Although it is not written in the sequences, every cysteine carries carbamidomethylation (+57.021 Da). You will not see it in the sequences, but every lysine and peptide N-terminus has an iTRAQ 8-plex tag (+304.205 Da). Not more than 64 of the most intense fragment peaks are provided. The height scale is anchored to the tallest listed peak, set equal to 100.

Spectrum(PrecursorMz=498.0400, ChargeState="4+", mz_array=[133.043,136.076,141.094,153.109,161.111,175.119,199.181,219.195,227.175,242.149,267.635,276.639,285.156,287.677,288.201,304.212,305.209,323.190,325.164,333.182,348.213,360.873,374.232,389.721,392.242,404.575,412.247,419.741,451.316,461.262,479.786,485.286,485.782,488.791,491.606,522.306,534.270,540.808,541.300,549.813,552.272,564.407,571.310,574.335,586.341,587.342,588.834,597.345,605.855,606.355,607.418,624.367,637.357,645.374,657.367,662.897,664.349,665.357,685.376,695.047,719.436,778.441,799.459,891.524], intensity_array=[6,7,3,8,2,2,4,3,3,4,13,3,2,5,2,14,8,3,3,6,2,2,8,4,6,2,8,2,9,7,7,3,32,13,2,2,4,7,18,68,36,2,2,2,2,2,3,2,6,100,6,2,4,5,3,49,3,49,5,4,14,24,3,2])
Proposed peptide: SCLLLQFTDKR
Match confidence: near certain, 99%
Not ruled out: none found
PTMs: only the fixed ones | Formula: C74[13C]14H149N23[15N]2O24S | Theoretical neutral mass: 1988.1338 Da | Matched intensity: 74% | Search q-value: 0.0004 | From protein: Uncharacterized protein (Rab2, B7G5M5) | Protein's organism: Phaeodactylum tricornutum | Neutral mass: 1988.131 Da | Stretches of unproven order: T8-D9
Annotation: 175.119 is y1, 607.418 is y2, 304.212 is y2^2, 412.247 is y4^2, 485.782 is y5^2, 549.813 is y6^2, 606.355 is y7^2, 404.575 is y7^3, 662.897 is y8^2, 719.436 is y9^2, 799.459 is y10^2, 392.242 is b1, 552.272 is b2, 665.357 is b3, 778.441 is b4, 891.524 is b5, 540.808 is y6-H2O^2, 541.300 is y6-NH3^2, 597.345 is y7-H2O^2, 534.270 is b2-H2O, 637.357 is a3, 199.181 is int. LL-CO, 227.175 is int. LL, 242.149 is int. LQ, 133.043 is imm. C(cam), 305.209 is cleaved tag

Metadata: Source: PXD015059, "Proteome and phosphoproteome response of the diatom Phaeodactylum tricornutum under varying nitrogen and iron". Source species: Phaeodactylum tricornutum. The sample: material: cells. For digestion, trypsin was used. MS instrument: LTQ Orbitrap Velos.